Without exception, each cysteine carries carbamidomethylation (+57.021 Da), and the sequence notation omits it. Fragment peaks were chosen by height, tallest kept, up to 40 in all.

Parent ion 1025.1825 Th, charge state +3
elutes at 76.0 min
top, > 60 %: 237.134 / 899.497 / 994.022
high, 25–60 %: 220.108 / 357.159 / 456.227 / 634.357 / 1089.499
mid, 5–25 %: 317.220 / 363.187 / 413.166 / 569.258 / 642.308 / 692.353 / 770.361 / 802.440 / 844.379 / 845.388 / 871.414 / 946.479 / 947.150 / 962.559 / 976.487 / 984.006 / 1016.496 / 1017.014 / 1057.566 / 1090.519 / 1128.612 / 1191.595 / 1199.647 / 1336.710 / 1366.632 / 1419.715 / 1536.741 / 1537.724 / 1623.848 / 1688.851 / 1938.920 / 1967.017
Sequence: VHPMQVWQTPFVSAEHAAGTPPAPGYLGK
Estimated probability: 90%
Not ruled out: n/a
Mods: none
Monoisotopic mass: 3072.5280 Da
Precursor error: -0.8 ppm
Explained intensity: 57%
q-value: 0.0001
Protein match: DNA repair protein (MXAN_3572, Q1D6G1)
Protein positions: 413-441
Observed mass: 3072.526 Da
Marked peaks:
m/z 237.134: b2+
m/z 317.220: y3+
m/z 357.159: PMQ internal
m/z 456.227: PMQV internal
m/z 634.357: y6+
m/z 642.308: PMQVW internal
m/z 692.353: b6+
m/z 770.361: PMQVWQ internal
m/z 802.440: y8+
m/z 899.497: y9+
m/z 946.479: y27+++
m/z 984.006: y20++
m/z 1057.566: y11+
m/z 1090.519: b9-NH3+
m/z 1128.612: y12+
m/z 1191.595: y23++
m/z 1199.647: y13+
m/z 1336.710: y14+
m/z 1967.017: y20+

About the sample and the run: Sample origin: Myxococcus xanthus DK 1622. Recorded for this sample: strain: DK1622 derivative. Protease for the digest: trypsin. Mass spectrometer: Q Exactive.